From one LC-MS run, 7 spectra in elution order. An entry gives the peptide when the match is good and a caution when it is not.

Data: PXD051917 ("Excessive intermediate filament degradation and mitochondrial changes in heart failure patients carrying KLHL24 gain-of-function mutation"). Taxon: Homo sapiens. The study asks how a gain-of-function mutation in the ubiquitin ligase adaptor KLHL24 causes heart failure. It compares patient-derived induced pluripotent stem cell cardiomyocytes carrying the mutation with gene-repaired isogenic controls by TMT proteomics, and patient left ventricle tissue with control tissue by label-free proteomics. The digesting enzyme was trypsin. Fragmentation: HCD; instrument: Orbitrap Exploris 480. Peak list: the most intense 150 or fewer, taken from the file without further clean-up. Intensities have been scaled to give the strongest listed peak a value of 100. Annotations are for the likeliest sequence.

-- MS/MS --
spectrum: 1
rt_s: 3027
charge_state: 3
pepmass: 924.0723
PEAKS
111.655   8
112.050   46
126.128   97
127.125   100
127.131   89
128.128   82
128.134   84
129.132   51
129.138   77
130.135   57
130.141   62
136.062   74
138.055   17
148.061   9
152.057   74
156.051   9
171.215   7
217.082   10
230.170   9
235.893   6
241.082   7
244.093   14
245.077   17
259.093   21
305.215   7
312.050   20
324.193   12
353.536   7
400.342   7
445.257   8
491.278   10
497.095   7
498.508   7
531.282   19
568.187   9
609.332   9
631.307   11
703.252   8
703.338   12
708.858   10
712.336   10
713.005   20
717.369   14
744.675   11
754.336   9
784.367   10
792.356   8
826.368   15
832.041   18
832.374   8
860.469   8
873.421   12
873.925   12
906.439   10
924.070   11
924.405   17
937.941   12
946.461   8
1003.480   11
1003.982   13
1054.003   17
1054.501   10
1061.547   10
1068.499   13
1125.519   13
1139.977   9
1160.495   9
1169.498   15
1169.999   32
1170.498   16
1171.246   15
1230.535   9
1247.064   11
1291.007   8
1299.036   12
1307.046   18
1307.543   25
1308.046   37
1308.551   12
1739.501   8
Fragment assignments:
y1+	148.061
y20++	1139.977
b2+	491.278
b3++	324.193
b5++	445.257
b7+	1061.547
b7++	531.282
b8++	609.332
b10++	717.369
b15++	946.461
b16++	1003.480
b20++	1247.064
y2-H2O+	259.093
b10-NH3++	708.858
b14-NH3++	873.421
b15-NH3++	937.941
tag ion	305.215
reporter	126.128
reporter	127.125
reporter	127.131
reporter	128.128
reporter	128.134
reporter	129.132
reporter	129.138
reporter	130.135
reporter	130.141
b14-NH3++ 13C	873.925
b16++ 13C	1003.982
Shortlist:
#1 (tmtpro)-ADRLEGDRSEGSGQENENEDEE as its M+1 isotope (0.90)
Formula: C101[13C]7H170N32[15N]2O51 | Source protein: DDB1- and CUL4-associated factor 6 (DCAF6, Q58WW2) | Measured neutral mass: 2769.195 Da (M+1 peak)

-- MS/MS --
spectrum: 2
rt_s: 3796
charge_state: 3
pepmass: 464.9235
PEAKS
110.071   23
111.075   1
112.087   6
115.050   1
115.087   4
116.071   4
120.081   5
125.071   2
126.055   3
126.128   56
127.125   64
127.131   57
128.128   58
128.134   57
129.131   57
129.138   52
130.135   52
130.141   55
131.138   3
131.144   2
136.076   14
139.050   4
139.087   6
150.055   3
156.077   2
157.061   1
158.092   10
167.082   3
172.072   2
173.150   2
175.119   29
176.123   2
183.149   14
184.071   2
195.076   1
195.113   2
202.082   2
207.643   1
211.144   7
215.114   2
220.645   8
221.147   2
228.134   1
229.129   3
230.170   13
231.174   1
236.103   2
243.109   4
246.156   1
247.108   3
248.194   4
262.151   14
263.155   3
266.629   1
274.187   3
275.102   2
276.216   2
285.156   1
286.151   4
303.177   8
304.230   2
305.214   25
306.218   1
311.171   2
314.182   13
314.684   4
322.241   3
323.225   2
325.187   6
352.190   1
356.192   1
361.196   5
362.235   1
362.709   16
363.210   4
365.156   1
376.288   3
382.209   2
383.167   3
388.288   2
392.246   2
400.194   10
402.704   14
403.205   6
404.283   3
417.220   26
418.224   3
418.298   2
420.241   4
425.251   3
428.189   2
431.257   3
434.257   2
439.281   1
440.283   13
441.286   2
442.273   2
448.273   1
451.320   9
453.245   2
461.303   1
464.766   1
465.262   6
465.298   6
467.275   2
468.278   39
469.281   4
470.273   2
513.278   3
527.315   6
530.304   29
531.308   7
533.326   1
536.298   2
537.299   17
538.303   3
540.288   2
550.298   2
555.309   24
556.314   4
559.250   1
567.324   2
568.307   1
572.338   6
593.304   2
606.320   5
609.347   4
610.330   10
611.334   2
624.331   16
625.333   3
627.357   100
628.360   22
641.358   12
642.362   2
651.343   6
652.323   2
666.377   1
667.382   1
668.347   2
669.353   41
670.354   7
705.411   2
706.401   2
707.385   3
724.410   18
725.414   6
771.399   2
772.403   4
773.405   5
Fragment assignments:
y1+	175.119
y2+	246.156
y3+	303.177
y4+	417.220
y5+	530.304
y6+	627.357
y6++	314.182
y7+	724.410
y7++	362.709
b1+	468.278
b2+	555.309
b3+	669.353
y1-NH3+	158.092
y2-NH3+	229.129
y3-NH3+	286.151
y4-NH3+	400.194
y5-NH3+	513.278
y6-NH3+	610.330
y7-NH3+	707.385
b2-H2O+	537.299
b3-H2O+	651.343
b3-NH3+	652.323
a1+	440.283
a2+	527.315
a3+	641.358
internal NG	172.072
internal PL-CO	183.149
internal SN-H2O	184.071
internal PP	195.113
internal SN	202.082
internal PL	211.144
internal LN	228.134
internal NGA	243.109
internal LNG	285.156
internal PLN	325.187
internal LNGA	356.192
internal PLNG	382.209
internal PLNGA	453.245
internal PPLNGA	550.298
imm(R-NH3)	112.087
imm(Y)	136.076
tag ion	305.214
reporter	126.128
reporter	127.125
reporter	127.131
reporter	128.128
reporter	128.134
reporter	129.131
reporter	129.138
reporter	130.135
reporter	130.141
reporter	131.138
reporter	131.144
y1+ 13C	176.123
tag ion 13C	306.218
y6++ 13C	314.684
y7++ 13C	363.210
y4+ 13C	418.224
a1+ 13C	441.286
b1+ 13C	469.281
y5+ 13C	531.308
b2-H2O+ 13C	538.303
b2+ 13C	556.314
y6-NH3+ 13C	611.334
y6+ 13C	628.360
a3+ 13C	642.362
b3+ 13C	670.354
y7+ 13C	725.414
Shortlist:
#1 (tmtpro)-YSNPPLNGAR (0.99)
Formula: C55[13C]7H98N16[15N]2O18 | Error: +0.3 ppm | Source protein: Aspartate aminotransferase, mitochondrial (GOT2, P00505) | Measured neutral mass: 1391.749 Da

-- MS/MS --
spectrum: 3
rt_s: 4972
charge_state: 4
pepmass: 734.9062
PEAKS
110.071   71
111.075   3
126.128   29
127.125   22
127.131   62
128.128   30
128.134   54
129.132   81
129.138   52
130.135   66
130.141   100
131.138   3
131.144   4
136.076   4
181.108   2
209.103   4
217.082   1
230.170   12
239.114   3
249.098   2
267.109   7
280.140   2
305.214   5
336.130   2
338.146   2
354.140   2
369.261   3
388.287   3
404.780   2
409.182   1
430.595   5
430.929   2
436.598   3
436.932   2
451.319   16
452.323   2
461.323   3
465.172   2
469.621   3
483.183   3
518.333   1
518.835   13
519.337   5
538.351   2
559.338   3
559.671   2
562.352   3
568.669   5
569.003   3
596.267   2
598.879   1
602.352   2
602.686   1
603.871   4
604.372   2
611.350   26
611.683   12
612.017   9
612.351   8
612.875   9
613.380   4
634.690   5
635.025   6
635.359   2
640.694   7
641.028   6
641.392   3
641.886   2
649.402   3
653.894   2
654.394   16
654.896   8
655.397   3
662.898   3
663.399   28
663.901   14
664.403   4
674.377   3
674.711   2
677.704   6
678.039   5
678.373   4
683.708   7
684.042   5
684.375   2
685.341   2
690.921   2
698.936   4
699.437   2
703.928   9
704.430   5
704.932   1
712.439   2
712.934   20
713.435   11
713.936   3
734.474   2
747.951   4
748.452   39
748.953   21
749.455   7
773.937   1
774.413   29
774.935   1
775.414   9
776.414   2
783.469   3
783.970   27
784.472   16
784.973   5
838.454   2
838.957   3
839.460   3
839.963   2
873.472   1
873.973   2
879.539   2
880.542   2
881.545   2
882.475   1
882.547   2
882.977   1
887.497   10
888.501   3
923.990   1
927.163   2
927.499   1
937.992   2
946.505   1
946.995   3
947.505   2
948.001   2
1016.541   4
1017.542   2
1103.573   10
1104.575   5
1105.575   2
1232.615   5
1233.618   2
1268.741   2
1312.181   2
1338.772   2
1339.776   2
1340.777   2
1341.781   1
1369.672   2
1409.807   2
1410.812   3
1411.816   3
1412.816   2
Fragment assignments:
y1+	451.319
y2+	611.350
y3+	774.413
y4+	887.497
y5+	1016.541
y6+	1103.573
y7+	1232.615
y8+	1369.672
y8++	685.341
b1++	369.261
b2++	404.780
b3++	461.323
b4++	518.835
b5++	562.352
b6++	612.875
b7++	663.399
b8++	712.934
b9++	748.452
b10++	783.970
b11+++	568.669
b13+++	640.694
b14+++	683.708
b6-H2O++	603.871
b7-H2O++	654.394
b8-H2O++	703.928
internal AH-CO	181.108
internal AH	209.103
internal ES	217.082
internal HE-CO	239.114
internal HE-H2O	249.098
internal HE	267.109
internal AAH	280.140
internal HES-H2O	336.130
internal AHE	338.146
internal HES	354.140
internal AAHE	409.182
internal HESE	483.183
imm(H)	110.071
imm(Y)	136.076
tag ion	305.214
reporter	126.128
reporter	127.125
reporter	127.131
reporter	128.128
reporter	128.134
reporter	129.132
reporter	129.138
reporter	130.135
reporter	130.141
reporter	131.138
reporter	131.144
imm(H) 13C	111.075
y1+ 13C	452.323
b4++ 13C	519.337
b11+++ 13C	569.003
b6-H2O++ 13C	604.372
y2+ 13C	612.351
b6++ 13C	613.380
b13+++ 13C	641.028
b7-H2O++ 13C	654.896
b7-H2O++ 13C2	655.397
b7++ 13C	663.901
b7++ 13C2	664.403
b14+++ 13C	684.042
b14+++ 13C2	684.375
b8-H2O++ 13C	704.430
b8-H2O++ 13C2	704.932
b8++ 13C	713.435
b8++ 13C2	713.936
b9++ 13C	748.953
b9++ 13C2	749.455
y3+ 13C	775.414
y3+ 13C2	776.414
b10++ 13C	784.472
b10++ 13C2	784.973
y4+ 13C	888.501
y5+ 13C	1017.542
y6+ 13C	1104.575
y6+ 13C2	1105.575
y7+ 13C	1233.618
Shortlist:
#1 (tmtpro)-K(tmtpro)ALDSTTVAAHESEIYC(cam)K(tmtpro) as its M+1 isotope (0.99)
Formula: C110[13C]21H214N26[15N]6O40S | Source protein: Cysteine and glycine-rich protein 3 (CSRP3, P50461) | Measured neutral mass: 2935.596 Da (M+1 peak)

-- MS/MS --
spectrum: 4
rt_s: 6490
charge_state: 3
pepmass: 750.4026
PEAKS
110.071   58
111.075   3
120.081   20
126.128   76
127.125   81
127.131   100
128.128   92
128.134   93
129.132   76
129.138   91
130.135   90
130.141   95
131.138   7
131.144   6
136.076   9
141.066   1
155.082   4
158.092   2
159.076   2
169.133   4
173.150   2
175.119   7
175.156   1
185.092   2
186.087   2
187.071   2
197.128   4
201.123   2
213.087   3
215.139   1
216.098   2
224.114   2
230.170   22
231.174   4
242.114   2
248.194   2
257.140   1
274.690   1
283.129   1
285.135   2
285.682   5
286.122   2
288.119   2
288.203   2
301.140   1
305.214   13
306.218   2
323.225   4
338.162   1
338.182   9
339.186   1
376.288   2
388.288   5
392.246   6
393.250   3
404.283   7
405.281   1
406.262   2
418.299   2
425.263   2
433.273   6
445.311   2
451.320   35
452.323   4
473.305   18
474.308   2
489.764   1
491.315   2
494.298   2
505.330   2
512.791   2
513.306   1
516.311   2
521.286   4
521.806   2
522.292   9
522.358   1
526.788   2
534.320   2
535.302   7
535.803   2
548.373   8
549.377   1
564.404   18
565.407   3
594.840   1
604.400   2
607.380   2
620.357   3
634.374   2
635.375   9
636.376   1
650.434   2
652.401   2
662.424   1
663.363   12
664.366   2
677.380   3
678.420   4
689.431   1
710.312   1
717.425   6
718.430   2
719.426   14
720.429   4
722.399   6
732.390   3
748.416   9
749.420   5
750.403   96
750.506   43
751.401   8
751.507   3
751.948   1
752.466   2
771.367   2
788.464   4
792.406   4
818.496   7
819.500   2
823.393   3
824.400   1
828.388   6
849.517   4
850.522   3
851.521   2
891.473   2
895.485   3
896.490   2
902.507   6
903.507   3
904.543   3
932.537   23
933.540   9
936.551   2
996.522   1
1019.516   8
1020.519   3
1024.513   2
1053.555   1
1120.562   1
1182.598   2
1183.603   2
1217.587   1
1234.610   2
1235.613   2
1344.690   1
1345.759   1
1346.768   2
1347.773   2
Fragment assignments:
y1+	175.119
y2+	338.182
y5+	710.312
y6+	823.393
y8+	1019.516
y9+	1120.562
y10+	1234.610
b2+	473.305
b4+	717.425
b5+	788.464
b6+	902.507
y1-NH3+	158.092
y10-NH3+	1217.587
a2+	445.311
a4+	689.431
p+++	750.403
imm(F)	120.081
imm(Y)	136.076
tag ion	305.214
reporter	126.128
reporter	127.125
reporter	127.131
reporter	128.128
reporter	128.134
reporter	129.132
reporter	129.138
reporter	130.135
reporter	130.141
reporter	131.138
reporter	131.144
tag ion 13C	306.218
y2+ 13C	339.186
b2+ 13C	474.308
b4+ 13C	718.430
y6+ 13C	824.400
b6+ 13C	903.507
y8+ 13C	1020.519
y10+ 13C	1235.613
Shortlist:
#1 (tmtpro)-PAPFANINTPVLQEDYR (0.99)
Formula: C96[13C]7H158N24[15N]2O30 | Error: +2.1 ppm | Source protein: Isoform 10 of Sorbin and SH3 domain-containing protein 2 (SORBS2, O94875-10) | Measured neutral mass: 2248.186 Da

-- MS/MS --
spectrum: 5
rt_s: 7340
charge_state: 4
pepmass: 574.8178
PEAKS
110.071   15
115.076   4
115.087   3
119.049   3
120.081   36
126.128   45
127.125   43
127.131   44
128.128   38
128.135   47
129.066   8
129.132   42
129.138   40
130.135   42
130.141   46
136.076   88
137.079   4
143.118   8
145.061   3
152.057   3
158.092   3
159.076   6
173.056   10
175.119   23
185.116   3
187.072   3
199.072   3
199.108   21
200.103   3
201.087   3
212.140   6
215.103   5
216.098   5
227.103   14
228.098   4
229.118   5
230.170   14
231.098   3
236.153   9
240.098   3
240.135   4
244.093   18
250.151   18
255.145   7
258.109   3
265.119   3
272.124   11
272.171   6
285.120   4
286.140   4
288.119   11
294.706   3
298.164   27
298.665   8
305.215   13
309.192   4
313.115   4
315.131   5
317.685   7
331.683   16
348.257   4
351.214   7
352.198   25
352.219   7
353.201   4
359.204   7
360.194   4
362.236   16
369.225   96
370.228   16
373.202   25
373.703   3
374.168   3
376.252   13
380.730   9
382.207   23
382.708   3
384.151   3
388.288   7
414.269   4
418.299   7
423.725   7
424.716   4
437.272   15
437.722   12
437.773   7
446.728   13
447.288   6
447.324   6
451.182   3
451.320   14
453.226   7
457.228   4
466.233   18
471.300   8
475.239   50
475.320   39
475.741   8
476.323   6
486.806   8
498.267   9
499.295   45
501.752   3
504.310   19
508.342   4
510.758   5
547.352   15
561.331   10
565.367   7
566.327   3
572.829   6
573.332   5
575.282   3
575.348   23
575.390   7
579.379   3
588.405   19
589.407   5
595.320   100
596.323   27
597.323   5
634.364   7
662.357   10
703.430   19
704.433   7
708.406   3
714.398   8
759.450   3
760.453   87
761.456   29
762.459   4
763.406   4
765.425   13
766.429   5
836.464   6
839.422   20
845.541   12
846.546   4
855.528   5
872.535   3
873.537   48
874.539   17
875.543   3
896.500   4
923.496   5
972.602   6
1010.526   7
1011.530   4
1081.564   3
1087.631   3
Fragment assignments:
y1+	175.119
y2+	272.171
y3+	369.225
y3++	185.116
y4+	498.267
y5+	595.320
y5++	298.164
y6+	708.406
y7+	765.425
y8+	836.464
y9+	923.496
y10+	1010.526
y11+	1081.564
b1+	362.236
b2+	475.320
b3+	588.405
b4+	703.430
b5+	760.453
b6+	873.537
b7+	972.602
b8+	1087.631
y1-NH3+	158.092
y2-NH3+	255.145
y3-H2O+	351.214
y3-NH3+	352.198
b6-H2O+	855.528
a2+	447.324
a6+	845.541
internal GA	129.066
internal DG-CO	145.061
internal AS	159.076
internal DG	173.056
internal PE-CO	199.108
internal GAA	200.103
internal VN(deam)	215.103
internal SAG	216.098
internal PE	227.103
internal LD	229.118
internal N(deam)GA	244.093
internal VN(deam)G	272.124
internal LDG	286.140
internal N(deam)GAA	315.131
tag ion	305.215
reporter	126.128
reporter	127.125
reporter	127.131
reporter	128.128
reporter	128.135
reporter	129.132
reporter	129.138
reporter	130.135
reporter	130.141
y5++ 13C	298.665
y3-NH3+ 13C	353.201
y3+ 13C	370.228
b2+ 13C	476.323
b3+ 13C	589.407
y5+ 13C	596.323
y5+ 13C2	597.323
b4+ 13C	704.433
b5+ 13C	761.456
b5+ 13C2	762.459
y7+ 13C	766.429
a6+ 13C	846.546
b6+ 13C	874.539
b6+ 13C2	875.543
y10+ 13C	1011.530
Shortlist:
#1 (tmtpro)-GLLDGLVN(deam)GAASSAGIPEPPR (0.90)
Formula: C94[13C]7H167N25[15N]2O33 | Error: +1.1 ppm | Source protein: Synaptopodin 2-like protein (SYNPO2L, Q9H987) | Measured neutral mass: 2295.242 Da

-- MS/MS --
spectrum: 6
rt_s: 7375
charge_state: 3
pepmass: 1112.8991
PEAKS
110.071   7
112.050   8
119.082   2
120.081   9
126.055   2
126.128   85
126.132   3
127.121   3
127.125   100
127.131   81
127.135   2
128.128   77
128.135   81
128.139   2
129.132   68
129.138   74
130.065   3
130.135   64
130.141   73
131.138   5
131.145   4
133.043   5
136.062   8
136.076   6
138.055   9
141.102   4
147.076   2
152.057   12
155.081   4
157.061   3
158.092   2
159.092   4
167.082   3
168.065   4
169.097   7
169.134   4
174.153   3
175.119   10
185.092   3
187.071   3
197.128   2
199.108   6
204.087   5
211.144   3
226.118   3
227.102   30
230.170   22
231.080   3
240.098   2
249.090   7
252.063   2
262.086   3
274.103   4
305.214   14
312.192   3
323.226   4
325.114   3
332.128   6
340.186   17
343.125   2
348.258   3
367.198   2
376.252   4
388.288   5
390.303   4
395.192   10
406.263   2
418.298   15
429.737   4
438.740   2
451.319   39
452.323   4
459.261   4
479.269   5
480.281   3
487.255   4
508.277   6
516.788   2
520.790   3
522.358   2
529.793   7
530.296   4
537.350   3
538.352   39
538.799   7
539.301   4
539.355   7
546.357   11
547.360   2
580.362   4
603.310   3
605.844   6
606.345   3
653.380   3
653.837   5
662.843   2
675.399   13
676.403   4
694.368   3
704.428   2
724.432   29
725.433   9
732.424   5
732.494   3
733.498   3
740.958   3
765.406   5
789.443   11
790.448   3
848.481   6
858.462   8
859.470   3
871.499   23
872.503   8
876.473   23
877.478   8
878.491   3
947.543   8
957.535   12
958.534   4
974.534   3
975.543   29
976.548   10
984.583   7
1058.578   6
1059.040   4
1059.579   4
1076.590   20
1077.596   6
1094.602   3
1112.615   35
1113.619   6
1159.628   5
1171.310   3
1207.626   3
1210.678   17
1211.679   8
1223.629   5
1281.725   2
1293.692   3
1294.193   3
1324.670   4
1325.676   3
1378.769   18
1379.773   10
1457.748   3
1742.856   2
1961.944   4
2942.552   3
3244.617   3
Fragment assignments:
y1+	451.319
y2+	538.352
y3+	724.432
y4+	871.499
y5+	984.583
y7+	1210.678
y7++	605.844
y8+	1281.725
y9+	1378.769
b1+	418.298
b2+	546.357
b3+	675.399
b4+	732.424
b5+	789.443
b6+	876.473
b7+	975.543
b8+	1076.590
b9+	1223.629
b10+	1324.670
b6-H2O+	858.462
b7-H2O+	957.535
b8-H2O+	1058.578
b9-CH4SO+	1159.628
a1+	390.303
a4+	704.428
a6+	848.481
a7+	947.543
internal PA-CO	141.102
internal PA	169.097
internal EG	187.071
internal PE-CO	199.108
internal LP	211.144
internal PE	227.102
internal TM(ox)-H2O	231.080
internal TM(ox)	249.090
internal TC(cam)	262.086
internal SEG	274.103
internal PEI	340.186
internal PAPE	395.192
internal PEIF	487.255
internal PAPEI	508.277
imm(F)	120.081
imm(C(cam))	133.043
imm(W)	159.092
tag ion	305.214
reporter	126.128
reporter	126.132
reporter	127.121
reporter	127.125
reporter	127.131
reporter	127.135
reporter	128.128
reporter	128.135
reporter	128.139
reporter	129.132
reporter	129.138
reporter	130.135
reporter	130.141
reporter	131.138
reporter	131.145
y1+ 13C	452.323
y2+ 13C	539.355
b2+ 13C	547.360
y7++ 13C	606.345
b3+ 13C	676.403
y3+ 13C	725.433
b5+ 13C	790.448
b6-H2O+ 13C	859.470
y4+ 13C	872.503
b6+ 13C	877.478
b7-H2O+ 13C	958.534
b7+ 13C	976.548
b8-H2O+ 13C	1059.579
b8+ 13C	1077.596
y7+ 13C	1211.679
b10+ 13C	1325.676
y9+ 13C	1379.773
Shortlist:
#1 (tmtpro)-LQEGGSVTM(ox)TC(cam)SSEGLPAPEIFWSK(tmtpro) as its M+1 isotope (0.99)
Formula: C134[13C]14H233N31[15N]4O47S2 | Source protein: Vascular cell adhesion protein 1 (VCAM1, P19320) | Measured neutral mass: 3335.675 Da (M+1 peak)

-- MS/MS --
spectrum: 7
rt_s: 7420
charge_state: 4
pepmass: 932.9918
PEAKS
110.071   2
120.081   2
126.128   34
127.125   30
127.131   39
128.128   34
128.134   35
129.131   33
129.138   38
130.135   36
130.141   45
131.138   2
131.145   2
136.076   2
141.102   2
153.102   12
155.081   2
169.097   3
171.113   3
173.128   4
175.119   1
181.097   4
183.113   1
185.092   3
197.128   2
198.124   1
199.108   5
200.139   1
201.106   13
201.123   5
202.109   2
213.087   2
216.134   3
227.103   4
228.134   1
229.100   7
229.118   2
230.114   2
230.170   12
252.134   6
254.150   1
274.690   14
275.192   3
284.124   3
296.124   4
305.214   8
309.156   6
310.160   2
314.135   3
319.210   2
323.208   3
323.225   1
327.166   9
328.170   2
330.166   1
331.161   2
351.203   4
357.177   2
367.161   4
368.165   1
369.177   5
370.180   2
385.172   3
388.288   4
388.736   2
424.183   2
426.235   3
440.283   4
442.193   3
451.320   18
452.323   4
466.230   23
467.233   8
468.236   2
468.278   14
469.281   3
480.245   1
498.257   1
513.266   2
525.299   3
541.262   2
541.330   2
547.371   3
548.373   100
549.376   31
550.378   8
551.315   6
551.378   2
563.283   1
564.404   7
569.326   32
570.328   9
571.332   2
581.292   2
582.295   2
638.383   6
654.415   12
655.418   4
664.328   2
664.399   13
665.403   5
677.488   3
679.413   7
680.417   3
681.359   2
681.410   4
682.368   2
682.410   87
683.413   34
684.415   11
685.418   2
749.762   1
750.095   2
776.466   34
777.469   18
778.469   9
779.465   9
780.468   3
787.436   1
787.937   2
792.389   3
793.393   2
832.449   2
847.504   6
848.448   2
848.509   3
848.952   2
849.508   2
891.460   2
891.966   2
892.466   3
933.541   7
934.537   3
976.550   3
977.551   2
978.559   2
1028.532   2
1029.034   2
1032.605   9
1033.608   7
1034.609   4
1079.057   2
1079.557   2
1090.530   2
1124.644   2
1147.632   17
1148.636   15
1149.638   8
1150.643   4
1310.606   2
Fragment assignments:
y1+	451.320
y2+	548.373
y2++	274.690
y3+	679.413
y4+	776.466
y4++	388.736
y5+	847.504
y6+	976.550
y13++	848.448
y14++	891.966
y18++	1079.057
b1+	468.278
b2+	569.326
b3+	682.410
b7+	1032.605
b8+	1147.632
b2-H2O+	551.315
b3-H2O+	664.399
a1+	440.283
a2+	541.330
a3+	654.415
internal AP-CO	141.102
internal PG	155.081
internal AP	169.097
internal PT-CO	171.113
internal SL-CO	173.128
internal PT-H2O	181.097
internal SL-H2O	183.113
internal SP	185.092
internal PT	199.108
internal QV-CO	200.139
internal PM-CO	201.106
internal SL	201.123
internal DP	213.087
internal QV	228.134
internal PM	229.100
internal VE	229.118
internal TQ	230.114
internal PPG	252.134
internal PGV	254.150
internal DPT-H2O	296.124
internal PTQ-H2O	309.156
internal DPT	314.135
internal PTQ	327.166
internal TVE	330.166
internal PPGV	351.203
internal PGVD	369.177
internal PTQV	426.235
internal DPTQ	442.193
internal PPGVD	466.230
internal PTQVS	513.266
internal PPGVDP	563.283
imm(Y)	136.076
tag ion	305.214
reporter	126.128
reporter	127.125
reporter	127.131
reporter	128.128
reporter	128.134
reporter	129.131
reporter	129.138
reporter	130.135
reporter	130.141
reporter	131.138
reporter	131.145
internal PM-CO 13C	202.109
y2++ 13C	275.192
internal PTQ-H2O 13C	310.160
internal PTQ 13C	328.170
internal PGVD 13C	370.180
y1+ 13C	452.323
internal PPGVD 13C	467.233
internal PPGVD 13C2	468.236
b1+ 13C	469.281
y2+ 13C	549.376
y2+ 13C2	550.378
y2+ 13C3	551.378
b2+ 13C	570.328
b2+ 13C2	571.332
a3+ 13C	655.418
b3-H2O+ 13C	665.403
y3+ 13C	680.417
b3+ 13C	683.413
b3+ 13C2	684.415
b3+ 13C3	685.418
y4+ 13C	777.469
y4+ 13C2	778.469
y5+ 13C	848.509
y13++ 13C	848.952
y5+ 13C2	849.508
y14++ 13C	892.466
y6+ 13C	977.551
y6+ 13C2	978.559
b7+ 13C	1033.608
b7+ 13C2	1034.609
y18++ 13C	1079.557
b8+ 13C	1148.636
b8+ 13C2	1149.638
b8+ 13C3	1150.643
Shortlist:
#1 (tmtpro)-YTLPPGVDPTQVSSSLSPEGTLTVEAPMPK(tmtpro), carrying a sodium ion in place of a proton (+21.982 Da) at an undetermined site (0.40)
Measured neutral mass: 3727.938 Da